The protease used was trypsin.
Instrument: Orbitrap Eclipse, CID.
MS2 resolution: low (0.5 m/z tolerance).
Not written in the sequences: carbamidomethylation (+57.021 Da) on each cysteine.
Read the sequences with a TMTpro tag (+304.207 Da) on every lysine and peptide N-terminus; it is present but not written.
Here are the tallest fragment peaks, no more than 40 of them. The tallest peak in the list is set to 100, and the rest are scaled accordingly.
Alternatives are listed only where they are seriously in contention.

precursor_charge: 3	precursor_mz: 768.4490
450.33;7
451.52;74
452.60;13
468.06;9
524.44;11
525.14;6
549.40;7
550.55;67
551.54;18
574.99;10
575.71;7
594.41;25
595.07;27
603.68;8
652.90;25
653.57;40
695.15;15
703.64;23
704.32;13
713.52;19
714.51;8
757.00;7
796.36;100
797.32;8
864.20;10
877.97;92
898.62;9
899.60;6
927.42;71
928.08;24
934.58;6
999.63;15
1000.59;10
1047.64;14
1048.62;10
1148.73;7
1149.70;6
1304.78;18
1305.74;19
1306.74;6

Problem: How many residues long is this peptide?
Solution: Length: 16 residues.

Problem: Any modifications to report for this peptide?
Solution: No, there is none to report.

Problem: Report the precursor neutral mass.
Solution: Applying (m/z − 1.00728) × 3 yields 2302.325 Da.

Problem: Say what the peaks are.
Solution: [(451.52, "y1"), (452.60, "y1 13C"), (468.06, "b6^2"), (524.44, "b7^2"), (550.55, "y2"), (551.54, "y2 13C"), (574.99, "b8^2"), (594.41, "b9-H2O^2"), (603.68, "b9^2"), (652.90, "b10^2"), (703.64, "b11^2"), (713.52, "y3"), (714.51, "y3 13C"), (796.36, "b13^2"), (877.97, "b14^2"), (898.62, "y5"), (899.60, "y5 13C"), (927.42, "b15^2"), (934.58, "b6"), (999.63, "y6"), (1000.59, "y6 13C"), (1047.64, "b7"), (1048.62, "b7 13C"), (1148.73, "b8"), (1149.70, "b8 13C"), (1304.78, "b10")]

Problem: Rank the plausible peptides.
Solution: TLVANMITGVTQGYVK
Match confidence: 99%

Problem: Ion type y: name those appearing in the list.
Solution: y1, y2, y3, y5 and y6.

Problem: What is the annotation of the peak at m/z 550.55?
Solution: The peak at m/z 550.55 is y2: the last 2 residues (VK), charge 1+.

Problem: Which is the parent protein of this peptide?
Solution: Large ribosomal subunit protein uL6 (rplF, A0A291QE32), residues 71 to 86.

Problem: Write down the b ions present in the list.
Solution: b6, b7, b8, b9, b10, b11, b13, b14 and b15.